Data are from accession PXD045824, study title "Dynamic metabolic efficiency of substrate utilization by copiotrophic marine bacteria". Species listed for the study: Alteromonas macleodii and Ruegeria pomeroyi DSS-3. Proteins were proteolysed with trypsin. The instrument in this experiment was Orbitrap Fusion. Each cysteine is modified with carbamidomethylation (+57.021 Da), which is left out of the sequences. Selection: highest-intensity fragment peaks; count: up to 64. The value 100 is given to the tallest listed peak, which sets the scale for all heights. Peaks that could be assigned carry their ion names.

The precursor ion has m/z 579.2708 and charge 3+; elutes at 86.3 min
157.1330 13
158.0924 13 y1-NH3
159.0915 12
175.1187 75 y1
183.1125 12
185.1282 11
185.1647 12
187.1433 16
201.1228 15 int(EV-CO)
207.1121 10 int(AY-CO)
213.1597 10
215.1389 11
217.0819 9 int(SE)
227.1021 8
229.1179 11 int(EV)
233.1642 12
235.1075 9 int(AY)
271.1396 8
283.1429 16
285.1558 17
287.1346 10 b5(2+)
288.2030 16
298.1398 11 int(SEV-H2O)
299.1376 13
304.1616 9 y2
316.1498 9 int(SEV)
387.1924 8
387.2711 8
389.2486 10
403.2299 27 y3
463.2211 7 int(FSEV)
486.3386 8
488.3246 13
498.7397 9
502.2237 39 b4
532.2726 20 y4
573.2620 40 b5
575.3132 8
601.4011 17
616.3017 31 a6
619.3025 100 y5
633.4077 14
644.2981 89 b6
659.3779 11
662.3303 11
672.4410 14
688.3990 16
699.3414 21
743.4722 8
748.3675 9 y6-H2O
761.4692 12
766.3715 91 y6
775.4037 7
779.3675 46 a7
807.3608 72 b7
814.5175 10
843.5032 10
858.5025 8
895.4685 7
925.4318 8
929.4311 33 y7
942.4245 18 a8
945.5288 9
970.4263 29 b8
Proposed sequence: RTEDAAYYFSEVER, 0.99
Mods: none; Calculated mass: 1734.7849 Da; Precursor mass error: +3.2 ppm; Explained intensity: 66%; Cleavages seen: 10 of 13; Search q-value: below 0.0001; Protein: Outer membrane protein assembly factor BamD (bamD, Q5LU52); Position in protein: 58-71; Measured neutral mass: 1734.791 Da; Order taken from the database: R1-D4